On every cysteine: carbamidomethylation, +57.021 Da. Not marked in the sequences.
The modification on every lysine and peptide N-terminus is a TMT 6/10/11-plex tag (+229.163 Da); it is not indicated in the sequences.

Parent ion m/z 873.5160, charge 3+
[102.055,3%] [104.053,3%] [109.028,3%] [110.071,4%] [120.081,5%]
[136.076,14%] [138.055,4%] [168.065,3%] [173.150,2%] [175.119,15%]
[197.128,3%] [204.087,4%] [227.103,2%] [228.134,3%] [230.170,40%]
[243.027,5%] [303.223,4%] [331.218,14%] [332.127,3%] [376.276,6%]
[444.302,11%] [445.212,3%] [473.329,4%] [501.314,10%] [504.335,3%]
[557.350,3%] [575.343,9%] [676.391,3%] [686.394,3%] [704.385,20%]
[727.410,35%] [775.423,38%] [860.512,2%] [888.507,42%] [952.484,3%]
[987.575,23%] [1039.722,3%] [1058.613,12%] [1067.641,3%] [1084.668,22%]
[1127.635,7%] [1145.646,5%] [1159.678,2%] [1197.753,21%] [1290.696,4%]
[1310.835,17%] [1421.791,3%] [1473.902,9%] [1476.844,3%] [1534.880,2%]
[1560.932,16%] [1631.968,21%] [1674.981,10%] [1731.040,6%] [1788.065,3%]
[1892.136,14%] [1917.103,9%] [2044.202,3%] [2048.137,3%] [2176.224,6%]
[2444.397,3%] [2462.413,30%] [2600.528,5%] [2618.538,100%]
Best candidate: TLMEALVASYLIKPEVQVR - confident, 99%
Modifications: only the fixed ones; Formula: C114[13C]8H206N26[15N]2O32S; Mass error: -0.8 ppm; Measured neutral mass: 2617.526 Da
Fragment matches: 175.119 [y1] | 501.314 [y4] | 727.410 [y6] | 1084.668 [y7] | 1197.753 [y8] | 1310.835 [y9] | 1473.902 [y10] | 1560.932 [y11] | 1631.968 [y12] | 1731.040 [y13] | 2044.202 [y16] | 331.218 [b1] | 444.302 [b2] | 575.343 [b3] | 704.385 [b4] | 775.423 [b5] | 888.507 [b6] | 987.575 [b7] | 1058.613 [b8] | 1145.646 [b9] | 1421.791 [b11] | 1534.880 [b12] | 1892.136 [b13] | 1067.641 [y7-NH3] | 1127.635 [b9-H2O] | 1290.696 [b10-H2O] | 303.223 [a1] | 676.391 [a4] | 860.512 [a6] | 2618.538 [p] | 227.103 [int. PE] | 228.134 [int. VQ] | 332.127 [int. MEA] | 445.212 [int. LMEA] | 102.055 [imm(E)] | 104.053 [imm(M)] | 136.076 [imm(Y)] | 230.170 [intact tag]

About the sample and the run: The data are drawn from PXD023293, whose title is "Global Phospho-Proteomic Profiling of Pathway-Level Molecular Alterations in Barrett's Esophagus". The origin of the sample is Homo sapiens. Conditions of this sample: material: esophageal biopsy; multiplexed: Barrett's esophagus, paired adjacent normal and non-Barrett's control biopsies. Protease for the digest: trypsin. Spectra from Q Exactive HF-X. The peak lists were processed by MaxQuant, which moves fragments of known charge to their 1+ m/z.